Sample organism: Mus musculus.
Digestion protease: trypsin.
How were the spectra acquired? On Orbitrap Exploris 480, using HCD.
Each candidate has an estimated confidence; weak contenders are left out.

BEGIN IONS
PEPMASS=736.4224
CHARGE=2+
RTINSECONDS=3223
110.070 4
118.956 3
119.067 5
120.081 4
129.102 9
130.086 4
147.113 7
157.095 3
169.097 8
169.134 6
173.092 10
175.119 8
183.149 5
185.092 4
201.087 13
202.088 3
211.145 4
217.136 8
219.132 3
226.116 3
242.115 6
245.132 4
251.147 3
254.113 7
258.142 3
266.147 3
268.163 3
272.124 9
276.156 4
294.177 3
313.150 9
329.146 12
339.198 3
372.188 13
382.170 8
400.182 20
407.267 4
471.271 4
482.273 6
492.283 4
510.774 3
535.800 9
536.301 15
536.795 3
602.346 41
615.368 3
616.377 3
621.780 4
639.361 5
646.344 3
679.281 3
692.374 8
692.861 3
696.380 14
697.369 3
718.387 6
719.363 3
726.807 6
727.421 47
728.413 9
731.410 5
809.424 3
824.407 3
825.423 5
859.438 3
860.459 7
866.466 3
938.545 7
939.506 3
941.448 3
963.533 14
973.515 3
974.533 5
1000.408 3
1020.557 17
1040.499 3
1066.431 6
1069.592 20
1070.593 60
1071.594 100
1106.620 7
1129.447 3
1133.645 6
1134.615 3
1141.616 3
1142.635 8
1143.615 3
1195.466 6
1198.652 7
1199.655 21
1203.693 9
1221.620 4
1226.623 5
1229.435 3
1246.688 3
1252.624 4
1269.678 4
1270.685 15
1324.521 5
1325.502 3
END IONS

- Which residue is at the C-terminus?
  That is arginine (R).

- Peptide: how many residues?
  It has 16 residues.

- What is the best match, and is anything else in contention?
  QPLLGPGLGPAPGAAR
Probability correct: 99%
Close rivals: n/a

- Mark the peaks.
  175.119 y1
226.116 b2
339.198 b3
471.271 y5
482.273 y11(2+)
492.283 b5-NH3
510.774 y12(2+)
639.361 y7
646.344 b7-NH3
696.380 y8
727.421 prec-H2O(2+)
963.533 y11
1020.557 y12
1133.645 y13

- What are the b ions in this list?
  b2 and b3.

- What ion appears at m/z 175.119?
  m/z: 175.119 | Ion: y1 | Description: the last residue (R), charge 1+

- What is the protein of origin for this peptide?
  Solute carrier family 49 member 4 (Slc49a4, Q8BFQ6), residues 13 to 28.

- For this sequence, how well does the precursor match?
  Against the calculated m/z of 736.4226, the error is -0.3 ppm.